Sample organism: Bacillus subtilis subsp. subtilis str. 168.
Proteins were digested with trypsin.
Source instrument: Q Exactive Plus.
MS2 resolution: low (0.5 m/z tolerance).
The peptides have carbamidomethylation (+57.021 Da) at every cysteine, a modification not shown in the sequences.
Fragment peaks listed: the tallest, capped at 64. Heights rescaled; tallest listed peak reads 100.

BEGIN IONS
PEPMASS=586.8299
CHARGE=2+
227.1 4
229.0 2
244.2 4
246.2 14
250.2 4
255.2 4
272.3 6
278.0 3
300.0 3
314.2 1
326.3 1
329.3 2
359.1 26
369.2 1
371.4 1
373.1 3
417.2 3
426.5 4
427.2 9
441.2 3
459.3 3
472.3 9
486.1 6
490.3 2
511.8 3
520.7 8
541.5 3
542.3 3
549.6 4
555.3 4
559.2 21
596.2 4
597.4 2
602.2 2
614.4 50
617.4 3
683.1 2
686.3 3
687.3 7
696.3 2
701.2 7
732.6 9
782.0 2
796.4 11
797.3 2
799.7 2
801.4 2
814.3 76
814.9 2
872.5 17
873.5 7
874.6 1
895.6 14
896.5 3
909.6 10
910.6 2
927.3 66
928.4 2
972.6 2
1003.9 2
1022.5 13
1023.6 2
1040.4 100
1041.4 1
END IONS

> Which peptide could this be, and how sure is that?
ISGDLQSIILN
Reliability: 0.99

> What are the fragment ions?
246.2 → y2
359.1 → y3
472.3 → y4
559.2 → y5
687.3 → y6
373.1 → b4
486.1 → b5
614.4 → b6
701.2 → b7
814.3 → b8
927.3 → b9
1040.4 → b10
542.3 → y5-NH3
596.2 → b6-H2O
796.4 → b8-H2O
909.6 → b9-H2O
1022.5 → b10-H2O
910.6 → b9-H2O iso1
928.4 → b9 iso1

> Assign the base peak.
The ion b10 accounts for m/z 1040.4: the first 10 residues (ISGDLQSIIL), charge 1+.

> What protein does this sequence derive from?
Chemotaxis protein CheA (cheA, P29072), residues 341 to 351.